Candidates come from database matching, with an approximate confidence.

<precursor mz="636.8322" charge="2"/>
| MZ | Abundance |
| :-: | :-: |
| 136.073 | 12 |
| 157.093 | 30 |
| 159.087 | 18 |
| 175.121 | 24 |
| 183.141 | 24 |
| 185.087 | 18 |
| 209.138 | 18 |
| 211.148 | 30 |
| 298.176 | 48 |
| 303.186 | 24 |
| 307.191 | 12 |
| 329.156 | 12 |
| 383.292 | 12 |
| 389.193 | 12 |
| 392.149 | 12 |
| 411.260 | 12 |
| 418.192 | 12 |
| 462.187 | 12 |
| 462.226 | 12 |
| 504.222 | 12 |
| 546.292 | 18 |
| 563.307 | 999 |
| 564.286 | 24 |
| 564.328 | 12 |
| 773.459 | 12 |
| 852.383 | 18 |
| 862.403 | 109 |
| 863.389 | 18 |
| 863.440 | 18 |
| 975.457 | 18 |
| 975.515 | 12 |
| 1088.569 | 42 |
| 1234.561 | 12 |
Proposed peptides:
1) SPLLPSDPYQR	firm
Modifications: none; Precursor error: -0.9 ppm; Cleavages seen: 6 of 10
Ion assignments: a2 = 157.093, y1 = 175.121, b2 = 185.087, int. PL = 211.148, b3 = 298.176, y2 = 303.186, b4 = 411.260, y4 = 563.307, y7 = 862.403, y8 = 975.515, y9 = 1088.569

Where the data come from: Sample origin: Corchorus olitorius. Experimental condition: run type: fraction series; material: seedling extracellular matrix; extract: CaCl2-extracted cell wall proteins; itraq mix: uninfected control (114), Macrophomina phaseolina infected 24 h (115), 48 h (116), 96 h (117); fraction: SCX fraction 8. Peptides were generated by digestion with trypsin. Mass spectrometer used: TripleTOF 6600.